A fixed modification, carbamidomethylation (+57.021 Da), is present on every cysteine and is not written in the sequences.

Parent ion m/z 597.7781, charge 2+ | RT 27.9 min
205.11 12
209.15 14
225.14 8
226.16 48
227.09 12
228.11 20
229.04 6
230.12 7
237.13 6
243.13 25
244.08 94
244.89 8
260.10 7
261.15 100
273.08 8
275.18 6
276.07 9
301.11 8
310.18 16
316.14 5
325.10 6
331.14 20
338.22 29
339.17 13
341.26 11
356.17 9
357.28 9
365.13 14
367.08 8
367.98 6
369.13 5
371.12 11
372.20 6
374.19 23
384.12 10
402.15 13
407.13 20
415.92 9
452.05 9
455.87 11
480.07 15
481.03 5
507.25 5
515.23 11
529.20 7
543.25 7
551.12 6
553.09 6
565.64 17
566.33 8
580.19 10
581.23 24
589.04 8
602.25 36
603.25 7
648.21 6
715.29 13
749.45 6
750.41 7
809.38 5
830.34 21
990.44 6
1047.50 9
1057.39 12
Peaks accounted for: {"b2+": 205.11, "y2-H2O+": 226.16, "y2+": 244.08, "y3+": 331.14, "b3+": 365.13, "y4-H2O+": 384.12, "y4+": 402.15, "y8++": 415.92, "a4+": 452.05, "b4+": 480.07, "b4+ M+1": 481.03, "y5+": 515.23, "y6+": 602.25, "y6+ M+1": 603.25, "y7+": 715.29, "y8+": 830.34, "y9+": 990.44, "y10+": 1047.50}
Top candidate: M[+15.9949]GCDISIASPK - confident, 99%
Intensity explained: 38%; Bonds covered: 9 of 10; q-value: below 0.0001; Protein match: Ornithine carbamoyltransferase (argF, P18186); Organism: Bacillus subtilis

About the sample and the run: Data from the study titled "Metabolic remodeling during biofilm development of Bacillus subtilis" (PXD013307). Species sampled: Bacillus subtilis subsp. subtilis NCIB 3610 = ATCC 6051 = DSM 10. Recorded for this sample: strain: NCIB 3610; material: pellicle biofilm cells; time: 32 h. Enzyme used for proteolysis: trypsin. Method used for fragmentation: HCD. The fragment scans are low resolution (about ±0.5 m/z).